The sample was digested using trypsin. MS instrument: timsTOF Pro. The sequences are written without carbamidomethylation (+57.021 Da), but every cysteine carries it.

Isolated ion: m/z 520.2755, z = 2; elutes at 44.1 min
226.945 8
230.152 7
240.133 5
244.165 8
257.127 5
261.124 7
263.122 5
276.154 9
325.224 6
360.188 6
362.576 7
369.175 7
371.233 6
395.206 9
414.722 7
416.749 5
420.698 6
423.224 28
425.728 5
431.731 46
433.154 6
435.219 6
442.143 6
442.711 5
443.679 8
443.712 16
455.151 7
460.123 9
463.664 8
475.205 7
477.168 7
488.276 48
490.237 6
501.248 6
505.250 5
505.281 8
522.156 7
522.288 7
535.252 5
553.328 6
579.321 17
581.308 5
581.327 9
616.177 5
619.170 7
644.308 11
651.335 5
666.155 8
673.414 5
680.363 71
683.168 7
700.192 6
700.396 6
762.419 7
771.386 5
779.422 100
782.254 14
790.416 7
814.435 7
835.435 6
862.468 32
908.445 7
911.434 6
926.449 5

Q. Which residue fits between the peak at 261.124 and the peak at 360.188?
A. The interval measures 99.064 and matches valine (V), residue mass 99.068.

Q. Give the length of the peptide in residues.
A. 9 residues long.

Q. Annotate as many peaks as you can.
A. 276.15 y2 +EK, 423.22 y3 +F, 522.29 y4 +V, 579.32 y5 +G, 680.36 y6 +T, 779.42 y7 +V, 926.45 y8 +M(+15.99), 261.12 b2 +LM(+15.99), 360.19 b3 +V, 908.45 y8-H2O, 553.33 b6-CH4SO, 700.40 b7-CH4SO, 488.28 p-CH4SO++

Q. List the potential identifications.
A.
1. LM(+15.99)VTGVFEK	99%

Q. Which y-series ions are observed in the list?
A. y2, y3, y4, y5, y6, y7 and y8.

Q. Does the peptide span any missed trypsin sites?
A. Zero missed sites.